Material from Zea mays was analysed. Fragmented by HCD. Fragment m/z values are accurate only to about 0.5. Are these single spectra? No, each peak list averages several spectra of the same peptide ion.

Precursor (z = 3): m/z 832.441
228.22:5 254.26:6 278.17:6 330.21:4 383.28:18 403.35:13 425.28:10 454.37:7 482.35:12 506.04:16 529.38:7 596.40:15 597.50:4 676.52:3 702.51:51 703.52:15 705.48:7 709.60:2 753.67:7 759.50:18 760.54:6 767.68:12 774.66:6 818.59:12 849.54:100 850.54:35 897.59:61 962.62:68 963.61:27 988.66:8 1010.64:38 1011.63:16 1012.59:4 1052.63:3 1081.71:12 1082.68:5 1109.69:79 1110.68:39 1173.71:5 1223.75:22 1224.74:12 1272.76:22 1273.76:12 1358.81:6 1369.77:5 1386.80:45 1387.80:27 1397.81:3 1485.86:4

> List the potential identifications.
{"ARFPGVPGDLVNYFLFVAEEVR": "confident"}

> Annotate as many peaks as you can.
228.22: b2+, 403.35: y3+, 425.28: y7++, 454.37: b4-H2O+, 506.04: b10++, 529.38: b5+, 702.51: y6+, 703.52: y6+ isotope, 767.68: b14++, 849.54: y7+, 850.54: y7+ isotope, 897.59: b9+ or b16++, 962.62: y8+, 963.61: y8+ isotope, 1010.64: b10+, 1011.63: b10+ isotope, 1081.71: a11+, 1109.69: y9+, 1110.68: y9+ isotope, 1223.75: b12+, 1224.74: b12+ isotope, 1272.76: y10+, 1273.76: y10+ isotope, 1386.80: y11+ or b13+, 1485.86: y12+

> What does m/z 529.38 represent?
That peak, m/z 529.38, is b5+: the first 5 residues (ARFPG), charge 1+.

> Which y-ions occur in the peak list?
y3, y6, y7, y8, y9, y10 and y12.

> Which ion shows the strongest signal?
Ion: y7+. m/z: 849.54. Corresponds to the last 7 residues (FVAEEVR), charge 1+.

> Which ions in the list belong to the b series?
b2, b5, b10, b12 and b14.